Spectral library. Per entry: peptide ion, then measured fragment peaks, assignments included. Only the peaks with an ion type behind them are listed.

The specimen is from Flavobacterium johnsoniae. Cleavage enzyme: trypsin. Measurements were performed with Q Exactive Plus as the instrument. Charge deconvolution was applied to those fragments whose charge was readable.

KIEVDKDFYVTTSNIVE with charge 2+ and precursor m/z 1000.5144
	247.130/21% y2
	315.167/19% int. SNI
	470.302/11% b4
	585.325/13% b5
	661.345/10% b11-NH3^2+
	711.358/15% b12-H2O^2+
	745.360/16% y7-H2O
	811.916/30% b14-H2O^2+
	812.408/21% b14-NH3^2+
	828.441/19% b7
	975.502/14% b8
	1138.571/17% b9
	1237.644/73% b10
	1338.695/23% b11
	1640.817/100% b14
	1725.899/39% a15
	1736.882/26% b15-NH3
	1753.902/94% b15
Chance of being right: 99%